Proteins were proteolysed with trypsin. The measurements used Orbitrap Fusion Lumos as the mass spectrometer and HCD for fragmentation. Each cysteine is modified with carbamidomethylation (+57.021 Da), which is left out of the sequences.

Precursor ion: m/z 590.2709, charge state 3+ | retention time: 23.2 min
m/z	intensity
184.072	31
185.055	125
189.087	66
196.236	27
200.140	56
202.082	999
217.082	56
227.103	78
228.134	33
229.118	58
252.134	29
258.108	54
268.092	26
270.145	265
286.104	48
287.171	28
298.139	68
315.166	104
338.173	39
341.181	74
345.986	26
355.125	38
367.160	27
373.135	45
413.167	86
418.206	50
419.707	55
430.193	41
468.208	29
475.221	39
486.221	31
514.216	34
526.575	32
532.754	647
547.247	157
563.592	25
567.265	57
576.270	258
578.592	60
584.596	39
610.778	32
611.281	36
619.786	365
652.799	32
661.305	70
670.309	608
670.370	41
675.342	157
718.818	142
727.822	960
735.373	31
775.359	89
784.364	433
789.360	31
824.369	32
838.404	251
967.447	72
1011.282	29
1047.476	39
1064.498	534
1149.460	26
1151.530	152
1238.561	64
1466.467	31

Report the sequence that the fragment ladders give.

With a charge of 3+, the precursor at m/z 590.2709 amounts to 1767.791 Da as a neutral molecule.

Start at 19.018 (water plus a proton) and follow the y series from the C-terminus:
y 418.206: +399.188 = an unread stretch
y 547.247: +129.041 = E
y 675.342: +128.095 = K
y 838.404: +163.062 = Y
y 967.447: +129.043 = E
y 1064.498: +97.051 = P
y 1151.530: +87.032 = S
y 1238.561: +87.031 = S
Subtracting the last y ion from MH+: 530.24 = an unread stretch

b series, read from the N-terminus, starting from a proton (1.007):
b2 202.082: +201.075 = a mass that would fit N + S
b3 315.166: +113.084 = L/I
b4 430.193: +115.027 = D

Between the cleavages of b 430.193 and y 1238.561, by the precursor mass: 101.05 = T

Putting the steps together: [gap 201.075]LDTSSPEYKE[gap 399.188]. This is not a full sequence. Each L may be isoleucine.

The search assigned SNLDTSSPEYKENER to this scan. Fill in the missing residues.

SN weighs 201.075, for the gap of 201.075.
NER weighs 399.187, for the gap of 399.188.
The whole peptide comes to 1767.791 Da, against 1767.791 measured.

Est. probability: 0.99
Assignments: 202.082 -> b_2+; 727.822 -> y_12++; 532.754 -> y_8++; 670.309 -> y_11++; 1064.498 -> y_8+; 784.364 -> y_13++; 619.786 -> y_10++; 576.270 -> y_9++; 838.404 -> y_6+; 675.342 -> y_5+; 547.247 -> y_4+; 1151.530 -> y_9+; 718.818 -> y_12-H2O++; 185.055 -> b_2-NH3+; 315.166 -> b_3+; 775.359 -> y_13-H2O++; 413.167 -> b_4-NH3+; 227.103 -> int. PE; 967.447 -> y_7+; 661.305 -> y_11-H2O++; 298.139 -> b_3-NH3+; 189.087 -> int. TS; 1238.561 -> y_10+; 229.118 -> int. LD; 567.265 -> y_9-H2O++; 217.082 -> int. DT; 200.140 -> int. NL-CO; 419.707 -> y_6++; 418.206 -> y_3+; 373.135 -> int. ENE; 430.193 -> b_4+; 475.221 -> y_7-H2O++; 338.173 -> y_5++; 584.596 -> precursor-NH3+++; 1047.476 -> y_8-NH3+; 355.125 -> int. ENE-H2O; 611.281 -> y_10-H2O++ M+1; 514.216 -> b_5-NH3+; 228.134 -> int. NL; 610.778 -> y_10-H2O++; 184.072 -> b_2-H2O+; 287.171 -> a_3+